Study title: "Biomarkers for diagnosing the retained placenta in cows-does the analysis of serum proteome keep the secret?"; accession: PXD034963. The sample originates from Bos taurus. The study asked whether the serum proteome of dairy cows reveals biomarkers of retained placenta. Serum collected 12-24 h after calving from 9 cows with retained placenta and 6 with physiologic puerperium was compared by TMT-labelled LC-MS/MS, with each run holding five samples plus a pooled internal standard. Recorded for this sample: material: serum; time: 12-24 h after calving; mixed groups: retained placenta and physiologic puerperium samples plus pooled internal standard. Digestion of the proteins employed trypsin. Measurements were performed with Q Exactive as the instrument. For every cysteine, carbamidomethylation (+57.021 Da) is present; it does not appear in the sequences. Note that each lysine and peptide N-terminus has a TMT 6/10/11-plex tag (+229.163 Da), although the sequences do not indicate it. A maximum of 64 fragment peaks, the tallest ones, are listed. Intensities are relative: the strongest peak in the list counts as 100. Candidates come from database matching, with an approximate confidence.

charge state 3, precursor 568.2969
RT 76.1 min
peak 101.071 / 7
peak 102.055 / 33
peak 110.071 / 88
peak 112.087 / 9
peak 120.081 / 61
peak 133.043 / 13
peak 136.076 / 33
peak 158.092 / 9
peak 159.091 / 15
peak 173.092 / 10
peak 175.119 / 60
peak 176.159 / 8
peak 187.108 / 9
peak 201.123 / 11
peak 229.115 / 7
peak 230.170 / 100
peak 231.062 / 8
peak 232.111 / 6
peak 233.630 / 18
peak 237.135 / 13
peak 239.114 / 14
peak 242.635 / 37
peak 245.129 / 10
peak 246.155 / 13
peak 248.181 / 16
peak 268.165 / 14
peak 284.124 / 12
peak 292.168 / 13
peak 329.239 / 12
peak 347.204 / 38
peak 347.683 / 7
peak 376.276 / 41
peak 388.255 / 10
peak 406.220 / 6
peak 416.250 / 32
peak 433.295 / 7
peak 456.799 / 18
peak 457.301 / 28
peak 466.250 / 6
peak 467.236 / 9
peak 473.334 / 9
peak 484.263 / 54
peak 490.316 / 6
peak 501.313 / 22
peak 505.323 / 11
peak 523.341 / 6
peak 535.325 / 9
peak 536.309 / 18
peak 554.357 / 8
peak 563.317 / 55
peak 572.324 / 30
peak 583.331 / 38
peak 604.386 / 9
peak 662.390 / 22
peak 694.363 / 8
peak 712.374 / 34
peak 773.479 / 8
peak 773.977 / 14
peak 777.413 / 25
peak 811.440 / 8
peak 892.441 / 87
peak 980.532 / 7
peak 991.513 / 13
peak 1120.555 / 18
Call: WFVDDVEVHTAR
Probability: 99%
Calculated monoisotopic mass: 1701.8678 Da | Precursor mass error: +0.7 ppm | Intensity explained: 71% | Backbone bonds with an ion: 11 of 11 | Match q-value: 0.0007 | Termini: one end was not made by the enzyme
Peak assignments: Imm-E 102.055, Imm-H 110.071, Imm-R-17 112.087, Imm-F 120.081, y1-17 158.092, Imm-W 159.091, int TA 173.092, y1 175.119, whole tag 230.170, int DD 231.062, y4-18(2+) 233.630, int VH 237.135, int HT 239.114, y4(2+) 242.635, y2 246.155, y5(2+) 292.168, y3 347.204, y6-18(2+) 347.683, a1 388.255, b1 416.250, y4-18 466.250, y4-17 467.236, y4 484.263, a2 535.325, b2 563.317, y5 583.331, b3 662.390, y6-18 694.363, y6 712.374, b4 777.413, y7 811.440, b5 892.441, b6 991.513, b7 1120.555